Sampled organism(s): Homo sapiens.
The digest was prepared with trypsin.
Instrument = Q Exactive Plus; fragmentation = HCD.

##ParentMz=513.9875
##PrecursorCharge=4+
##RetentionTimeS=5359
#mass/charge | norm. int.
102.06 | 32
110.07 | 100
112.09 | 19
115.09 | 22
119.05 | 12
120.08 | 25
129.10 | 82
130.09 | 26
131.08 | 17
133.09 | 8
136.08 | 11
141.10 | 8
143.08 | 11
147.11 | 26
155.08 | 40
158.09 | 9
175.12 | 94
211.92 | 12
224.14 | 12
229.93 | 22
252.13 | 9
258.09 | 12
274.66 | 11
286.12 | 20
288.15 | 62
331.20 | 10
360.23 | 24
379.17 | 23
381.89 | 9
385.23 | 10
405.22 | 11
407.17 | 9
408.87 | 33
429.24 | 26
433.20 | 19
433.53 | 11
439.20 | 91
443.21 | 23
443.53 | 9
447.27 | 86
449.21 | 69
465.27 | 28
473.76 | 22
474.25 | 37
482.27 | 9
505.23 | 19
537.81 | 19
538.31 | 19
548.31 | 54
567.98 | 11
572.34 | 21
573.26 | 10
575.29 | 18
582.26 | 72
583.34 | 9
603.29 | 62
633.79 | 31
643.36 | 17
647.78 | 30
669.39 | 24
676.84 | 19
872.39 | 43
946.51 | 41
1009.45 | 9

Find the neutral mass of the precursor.
With 1.00728 as the proton mass, (m/z − 1.00728) × 4 = 2051.921 Da.

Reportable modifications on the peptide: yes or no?
Yes, list phosphorylation on S4.

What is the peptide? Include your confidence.
RTFS[Phospho]EPGDHPGMLTSGKR, probability 90% / RT[Phospho]FSEPGDHPGMLTSGKR, probability 5%
These differ only in where the modification sits.

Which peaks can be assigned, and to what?
- 175.12: y1
- 360.23: y3
- 447.27: y4
- 224.14: y4++
- 548.31: y5
- 274.66: y5++
- 331.20: y6++
- 946.51: y9
- 473.76: y9++
- 676.84: y13++
- 405.22: b3
- 158.09: y1-NH3
- 474.25: b4-H3PO4
- 603.29: b5-H3PO4
- 872.39: b8-H3PO4
- 1009.45: b9-H3PO4
- 505.23: b9-H3PO4++
- 582.26: b11-H3PO4++
- 647.78: b12-H3PO4++
- 155.08: int(PG)
- 286.12: int(PGM)
- 407.17: int(PGDH)
- 102.06: imm E
- 110.07: imm H
- 112.09: imm R-NH3
- 120.08: imm F

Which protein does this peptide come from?
Uridine-cytidine kinase 1 (UCK1, Q9HA47), residues 250 to 267.

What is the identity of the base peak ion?
The ion observed at m/z 110.07 is imm H. It represents the immonium ion of histidine.

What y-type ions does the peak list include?
y1, y3, y4, y5, y6, y9 and y13.

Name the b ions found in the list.
b3.